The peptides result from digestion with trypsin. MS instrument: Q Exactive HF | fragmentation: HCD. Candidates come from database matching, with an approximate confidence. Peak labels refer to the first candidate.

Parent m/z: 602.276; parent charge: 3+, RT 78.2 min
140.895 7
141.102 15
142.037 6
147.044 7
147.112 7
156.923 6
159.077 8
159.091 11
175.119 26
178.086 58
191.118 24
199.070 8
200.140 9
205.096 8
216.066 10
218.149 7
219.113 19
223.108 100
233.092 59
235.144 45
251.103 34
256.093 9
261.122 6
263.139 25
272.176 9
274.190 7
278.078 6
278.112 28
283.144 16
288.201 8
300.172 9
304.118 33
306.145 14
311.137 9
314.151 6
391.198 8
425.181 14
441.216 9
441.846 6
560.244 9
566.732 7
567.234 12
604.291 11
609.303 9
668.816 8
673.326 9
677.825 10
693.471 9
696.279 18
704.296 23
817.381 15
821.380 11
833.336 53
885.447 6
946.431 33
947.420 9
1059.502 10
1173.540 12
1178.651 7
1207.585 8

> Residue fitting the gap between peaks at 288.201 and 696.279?
The peaks are 408.078 apart, matching cysteine (C) with glutathionylation with residue mass 408.077.

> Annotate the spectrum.
- y1 +R, 175.119
- y2 +L, 288.201
- y3 +C[+305.0682], 696.279
- y4 +H, 833.336
- y5 +L, 946.431
- y6 +L, 1059.502
- y7 +N, 1173.540
- y8++ +Y, 668.816
- y11++ +SAF, 821.380
- b2 +YS, 251.103
- b2-H2O, 233.092
- a2, 223.108
- internal-SAF, 306.145
- internal-YNL, 391.198
- internal-FYN, 425.181

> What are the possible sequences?
YSAFYNLLHC[+305.0682]LR - probable

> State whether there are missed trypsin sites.
No missed cleavages.

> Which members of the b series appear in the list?
b2.

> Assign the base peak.
m/z 223.108 is due to a2, that is, the first 2 residues (YS), charge 1+, minus CO.

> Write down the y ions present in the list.
y1, y2, y3, y4, y5, y6, y7, y8 and y11.